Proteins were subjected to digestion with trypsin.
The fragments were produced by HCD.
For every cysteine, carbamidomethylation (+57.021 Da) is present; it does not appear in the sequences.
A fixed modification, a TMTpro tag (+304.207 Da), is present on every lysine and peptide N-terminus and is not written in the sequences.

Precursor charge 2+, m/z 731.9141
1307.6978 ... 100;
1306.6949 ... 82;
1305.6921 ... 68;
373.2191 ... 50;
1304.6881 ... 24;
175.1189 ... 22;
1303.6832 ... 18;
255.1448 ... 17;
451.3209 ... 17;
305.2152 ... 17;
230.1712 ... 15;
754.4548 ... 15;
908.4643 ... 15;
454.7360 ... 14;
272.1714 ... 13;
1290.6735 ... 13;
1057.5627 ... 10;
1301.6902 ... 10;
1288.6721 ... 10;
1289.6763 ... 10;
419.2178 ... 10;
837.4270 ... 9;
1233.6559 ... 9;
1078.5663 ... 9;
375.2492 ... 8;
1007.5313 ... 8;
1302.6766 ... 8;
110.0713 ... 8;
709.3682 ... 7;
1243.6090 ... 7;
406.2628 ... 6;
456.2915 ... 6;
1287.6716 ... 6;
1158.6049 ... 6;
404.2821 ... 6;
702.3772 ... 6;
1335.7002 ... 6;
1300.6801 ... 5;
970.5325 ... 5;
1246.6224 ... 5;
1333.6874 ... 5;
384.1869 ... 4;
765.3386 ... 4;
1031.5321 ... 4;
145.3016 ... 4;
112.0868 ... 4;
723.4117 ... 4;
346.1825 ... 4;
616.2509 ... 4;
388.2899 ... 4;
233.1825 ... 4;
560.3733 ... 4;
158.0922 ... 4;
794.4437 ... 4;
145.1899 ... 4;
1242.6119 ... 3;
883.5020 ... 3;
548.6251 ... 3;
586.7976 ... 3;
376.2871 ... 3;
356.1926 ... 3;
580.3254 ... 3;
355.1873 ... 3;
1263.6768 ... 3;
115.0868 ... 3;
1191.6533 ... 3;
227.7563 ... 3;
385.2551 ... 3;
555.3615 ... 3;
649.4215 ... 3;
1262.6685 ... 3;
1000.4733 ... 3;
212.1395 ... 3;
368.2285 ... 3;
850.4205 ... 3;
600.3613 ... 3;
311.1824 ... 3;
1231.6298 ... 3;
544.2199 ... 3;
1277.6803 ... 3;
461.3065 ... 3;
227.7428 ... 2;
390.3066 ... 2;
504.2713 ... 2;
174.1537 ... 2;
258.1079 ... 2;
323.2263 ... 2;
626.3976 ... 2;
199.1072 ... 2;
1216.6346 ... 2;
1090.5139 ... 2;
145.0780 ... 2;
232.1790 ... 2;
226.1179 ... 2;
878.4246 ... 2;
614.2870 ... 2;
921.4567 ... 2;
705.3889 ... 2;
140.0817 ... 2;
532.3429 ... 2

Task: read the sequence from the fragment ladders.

The precursor at m/z 731.9141 with charge 2+ has a neutral mass of 1461.814 Da.

y-ion series, C-terminus onward, starting at 19.018 (water plus a proton):
y1 175.1189: +156.1011 = R
y2 272.1714: +97.0525 = P
y3 385.2551: +113.0837 = L/I
y4 456.2915: +71.0364 = A
y5 555.3615: +99.0700 = V
y6 626.3976: +71.0361 = A
y7 754.4548: +128.0572 = Q
y8 883.5020: +129.0472 = E
y9 970.5325: +87.0305 = S
y10 1057.5627: +87.0302 = S
From: last y ion; to: whole peptide (MH+); difference: 405.26 = T with the terminal +304.21

Series: b; read from: N-terminus; start: a proton (1.007):
b1 406.2628: +405.2555 = T with the terminal +304.21
b3 580.3254: +174.0626 = a mass that would fit S + S
b4 709.3682: +129.0428 = E
b5 837.4270: +128.0588 = Q
b6 908.4643: +71.0373 = A
b7 1007.5313: +99.0670 = V
b8 1078.5663: +71.0350 = A
b9 1191.6533: +113.0870 = L/I
Gap from the last b ion to MH+ - H2O: 253.16 = possibly P + R (order not shown)

The peptide assignment is TSSEQAVALPR, for which the calculated mass is 1461.811 Da. These steps cannot tell L from I.

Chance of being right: 99%
Ions assigned: 175.1189 y1; 272.1714 y2; 385.2551 y3; 456.2915 y4; 555.3615 y5; 626.3976 y6; 754.4548 y7; 883.5020 y8; 970.5325 y9; 1057.5627 y10; 406.2628 b1; 580.3254 b3; 709.3682 b4; 837.4270 b5; 908.4643 b6; 1007.5313 b7; 1078.5663 b8; 1191.6533 b9; 158.0922 y1-NH3; 255.1448 y2-NH3; 368.2285 y3-NH3; 112.0868 R-NH3 immonium; 305.2152 cleaved tag